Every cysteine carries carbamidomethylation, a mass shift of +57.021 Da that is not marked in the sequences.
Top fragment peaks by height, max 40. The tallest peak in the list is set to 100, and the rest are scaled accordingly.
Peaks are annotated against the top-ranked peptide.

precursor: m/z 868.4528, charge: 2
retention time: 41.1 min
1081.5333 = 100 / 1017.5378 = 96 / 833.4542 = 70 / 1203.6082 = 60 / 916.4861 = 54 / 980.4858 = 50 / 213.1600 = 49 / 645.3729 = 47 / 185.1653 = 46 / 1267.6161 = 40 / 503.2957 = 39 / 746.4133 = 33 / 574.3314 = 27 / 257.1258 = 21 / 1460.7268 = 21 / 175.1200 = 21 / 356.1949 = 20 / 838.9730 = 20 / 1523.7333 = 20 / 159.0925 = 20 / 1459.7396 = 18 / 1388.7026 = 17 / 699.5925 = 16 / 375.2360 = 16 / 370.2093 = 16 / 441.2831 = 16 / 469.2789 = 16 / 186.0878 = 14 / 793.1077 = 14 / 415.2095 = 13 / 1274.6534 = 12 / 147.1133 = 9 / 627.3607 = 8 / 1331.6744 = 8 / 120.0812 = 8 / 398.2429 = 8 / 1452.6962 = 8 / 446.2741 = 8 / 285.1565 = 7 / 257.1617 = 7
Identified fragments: 175.1200: y1+, 375.2360: y3+, 446.2741: y4+, 503.2957: y5+, 574.3314: y6+, 645.3729: y7+, 746.4133: y8+, 833.4542: y9+, 980.4858: y10+, 1081.5333: y11+, 1267.6161: y12+, 1452.6962: y15+, 1523.7333: y16+, 213.1600: b2+, 398.2429: b5+, 469.2789: b6+, 257.1617: y2-NH3+, 627.3607: y7-H2O+, 916.4861: y10-CH4SO+, 1017.5378: y11-CH4SO+, 1274.6534: y13-CH4SO+, 1331.6744: y14-CH4SO+, 1388.7026: y15-CH4SO+, 1459.7396: y16-CH4SO+, 185.1653: a2+, 441.2831: a6+, 186.0878: int(AGG), 257.1258: int(AGGA), 159.0925: W immonium
Proposed peptides: {"VLAGGAWTM[+15.9949]STAAGATVR": 0.99}
Modifications: oxidation on M9; Theoretical neutral mass: 1734.8723 Da; Mass error: +10.8 ppm; Intensity explained: 81%; Source protein: Large ribosomal subunit protein eL43 (rpl37A, Q54UG4); Location: 63-80; Residues whose order the peaks leave open: V1-L2, T16-V17

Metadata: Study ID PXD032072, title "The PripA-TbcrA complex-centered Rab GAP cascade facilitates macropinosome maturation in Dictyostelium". Species of origin: Dictyostelium discoideum. Cleavage enzyme: trypsin. Run on Q Exactive, fragmented with HCD.